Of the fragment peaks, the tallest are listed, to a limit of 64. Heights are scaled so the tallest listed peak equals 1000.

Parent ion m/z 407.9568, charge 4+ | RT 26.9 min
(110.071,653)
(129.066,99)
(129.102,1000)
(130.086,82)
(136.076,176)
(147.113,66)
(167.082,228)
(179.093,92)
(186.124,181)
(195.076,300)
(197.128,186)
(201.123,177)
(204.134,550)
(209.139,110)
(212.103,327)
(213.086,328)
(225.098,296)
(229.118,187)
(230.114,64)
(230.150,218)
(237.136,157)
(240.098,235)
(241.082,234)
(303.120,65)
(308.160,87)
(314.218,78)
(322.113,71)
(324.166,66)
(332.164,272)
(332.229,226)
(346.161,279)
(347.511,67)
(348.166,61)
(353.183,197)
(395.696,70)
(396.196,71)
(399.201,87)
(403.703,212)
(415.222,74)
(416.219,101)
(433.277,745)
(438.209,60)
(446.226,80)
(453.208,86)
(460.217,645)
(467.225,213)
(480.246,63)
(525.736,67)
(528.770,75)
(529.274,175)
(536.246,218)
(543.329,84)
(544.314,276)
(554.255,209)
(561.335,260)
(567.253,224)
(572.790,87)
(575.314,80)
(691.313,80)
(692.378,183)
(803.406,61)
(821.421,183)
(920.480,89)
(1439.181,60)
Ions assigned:
mz,ion
147.11,y1
204.13,y2
332.23,y3
433.28,y4
561.34,y5
692.38,y6
821.42,y7
920.48,y8
529.27,y9(2+)
353.18,y9(3+)
572.79,y10(2+)
129.10,y1-H2O
130.09,y1-NH3
186.12,y2-H2O
314.22,y3-H2O
543.33,y5-H2O
544.31,y5-NH3
803.41,y7-H2O
240.10,b2-H2O
241.08,b2-NH3
467.23,b4-H2O
554.26,b5-H2O
691.31,b6-H2O
346.16,b6-H2O(2+)
395.70,b7-H2O(2+)
460.22,b8-H2O(2+)
525.74,b9-H2O(2+)
230.11,a2
403.70,precursor-NH3(4+)
201.12,internal VE-CO
209.14,internal HV-CO
225.10,internal SH
229.12,internal VE
230.15,internal TK
237.14,internal HV
324.17,internal SHV
438.21,internal NSHV
453.21,internal SHVE
110.07,immonium H
396.20,b7-H2O(2+) M+1
Peptide: QEINSHVEMQTKGK
Reliability: confident, 99%
Mods: none
Theoretical neutral mass: 1627.7988 Da
Intensity explained: 72%
Protein match: Thyroxine-binding globulin (SERPINA7, P05543)
Protein positions: 171-184
Organism: Homo sapiens
Precursor neutral mass: 1627.798 Da
Residues whose order the peaks leave open: Q1-N4

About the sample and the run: The sample derives from Homo sapiens. Digestion protease: trypsin. Fragmented by HCD.